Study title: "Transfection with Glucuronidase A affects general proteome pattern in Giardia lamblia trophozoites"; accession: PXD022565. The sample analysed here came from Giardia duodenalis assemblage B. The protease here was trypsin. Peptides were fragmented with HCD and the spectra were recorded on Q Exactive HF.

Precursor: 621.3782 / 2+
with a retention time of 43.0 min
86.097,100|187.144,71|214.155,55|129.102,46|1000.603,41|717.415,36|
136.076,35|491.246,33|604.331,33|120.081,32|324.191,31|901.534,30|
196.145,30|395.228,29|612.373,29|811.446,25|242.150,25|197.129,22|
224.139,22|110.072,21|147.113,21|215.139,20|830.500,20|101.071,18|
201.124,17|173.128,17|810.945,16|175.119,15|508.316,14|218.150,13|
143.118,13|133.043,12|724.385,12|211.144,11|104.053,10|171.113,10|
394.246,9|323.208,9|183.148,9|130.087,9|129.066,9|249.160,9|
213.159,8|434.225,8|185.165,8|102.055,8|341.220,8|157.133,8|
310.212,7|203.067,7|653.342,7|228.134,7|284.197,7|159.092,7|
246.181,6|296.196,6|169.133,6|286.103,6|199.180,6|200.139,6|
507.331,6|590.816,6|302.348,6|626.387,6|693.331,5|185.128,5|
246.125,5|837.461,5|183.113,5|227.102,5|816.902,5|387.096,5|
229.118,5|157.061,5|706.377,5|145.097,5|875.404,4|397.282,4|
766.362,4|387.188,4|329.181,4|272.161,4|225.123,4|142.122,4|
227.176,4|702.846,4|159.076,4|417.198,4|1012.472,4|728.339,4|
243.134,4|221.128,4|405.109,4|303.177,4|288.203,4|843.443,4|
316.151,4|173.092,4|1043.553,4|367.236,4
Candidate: QIVALLIGSEAK (very high, 99%)
Modifications: none | Formula: C56H100N14O17 | Cleavages seen: 9 of 11 | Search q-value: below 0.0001 | From protein: Protein 21.1 (QR46_4666, A0A132NMZ6) | Position in protein: 966-977
Interpreted peaks: imm L/I = 86.097, a1 = 101.071, imm E = 102.055, y1-H2O = 129.102, y1-NH3 = 130.087, int VA-CO = 143.118, y1 = 147.113, int AL-CO = 157.133, int VA = 171.113, int AL = 185.128, int IV-CO = 185.165, int LL-CO = 199.180, y2-H2O = 200.139, y2-NH3 = 201.124, int IV = 213.159, a2 = 214.155, y2 = 218.150, b2-H2O = 224.139, b2-NH3 = 225.123, int LL = 227.176, b2 = 242.150, int IVA = 284.197, b3-H2O = 323.208, b3-NH3 = 324.191, y3-H2O = 329.181, b3 = 341.220, int IGSE = 387.188, b4-H2O = 394.246, b4-NH3 = 395.228, int IVAL = 397.282, y4-NH3 = 417.198, y4 = 434.225, y5 = 491.246, b5-H2O = 507.331, b5-NH3 = 508.316, y6 = 604.331, parent-H2O++ = 612.373, y7 = 717.415, y8 = 830.500, y9 = 901.534, y10 = 1000.603